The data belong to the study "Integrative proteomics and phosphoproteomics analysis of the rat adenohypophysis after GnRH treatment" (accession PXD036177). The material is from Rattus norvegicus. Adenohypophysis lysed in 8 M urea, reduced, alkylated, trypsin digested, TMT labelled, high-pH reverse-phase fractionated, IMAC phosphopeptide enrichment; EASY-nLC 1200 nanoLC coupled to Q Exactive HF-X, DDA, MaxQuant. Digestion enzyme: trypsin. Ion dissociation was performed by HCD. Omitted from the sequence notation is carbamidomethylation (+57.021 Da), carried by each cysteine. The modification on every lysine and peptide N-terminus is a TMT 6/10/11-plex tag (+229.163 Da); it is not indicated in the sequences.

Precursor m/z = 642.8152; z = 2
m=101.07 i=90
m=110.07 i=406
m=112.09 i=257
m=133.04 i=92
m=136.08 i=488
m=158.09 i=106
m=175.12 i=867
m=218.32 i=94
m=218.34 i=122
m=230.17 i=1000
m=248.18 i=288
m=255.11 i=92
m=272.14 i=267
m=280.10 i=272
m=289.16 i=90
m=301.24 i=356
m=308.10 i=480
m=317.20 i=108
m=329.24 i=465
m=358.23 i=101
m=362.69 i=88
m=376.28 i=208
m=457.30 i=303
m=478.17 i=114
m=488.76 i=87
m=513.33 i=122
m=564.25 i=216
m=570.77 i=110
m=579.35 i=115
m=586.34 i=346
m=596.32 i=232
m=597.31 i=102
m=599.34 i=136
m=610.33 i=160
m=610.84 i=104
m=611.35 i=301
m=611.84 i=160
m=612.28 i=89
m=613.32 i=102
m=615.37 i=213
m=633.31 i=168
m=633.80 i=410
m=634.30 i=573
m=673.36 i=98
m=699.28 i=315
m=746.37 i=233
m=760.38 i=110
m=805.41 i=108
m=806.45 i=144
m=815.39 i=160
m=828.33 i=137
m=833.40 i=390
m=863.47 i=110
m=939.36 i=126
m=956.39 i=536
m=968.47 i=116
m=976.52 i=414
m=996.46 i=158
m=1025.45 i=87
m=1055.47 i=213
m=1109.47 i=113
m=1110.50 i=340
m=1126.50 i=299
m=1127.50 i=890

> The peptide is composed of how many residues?
Peptide length = 8 residues.

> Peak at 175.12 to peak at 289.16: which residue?
The gap amounts to 114.04; the matching residue is asparagine (N) at residue mass 114.04.

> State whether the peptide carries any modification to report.
None to report.

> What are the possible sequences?
VQECSYNR [99%]

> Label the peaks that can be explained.
mz,ion
101.07,imm. Q
112.09,imm. R-NH3
133.04,imm. C(cam)
136.08,imm. Y
158.09,y1-NH3
175.12,y1
230.17,cleaved tag
272.14,y2-NH3
289.16,y2
301.24,a1
329.24,b1
457.30,b2
586.34,b3
633.80,prec-H2O++
634.30,prec-NH3++
699.28,y5
746.37,b4
805.41,a5
815.39,b5-H2O
828.33,y6
833.40,b5
939.36,y7-NH3
956.39,y7
968.47,a6
996.46,b6
1110.50,b7

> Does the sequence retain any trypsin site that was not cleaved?
Count: 0.

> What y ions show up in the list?
y1, y2, y5, y6 and y7.

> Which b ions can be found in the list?
b1, b2, b3, b4, b5, b6 and b7.

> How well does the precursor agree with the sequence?
Theoretical m/z = 642.8138, thus error = +2.1 ppm.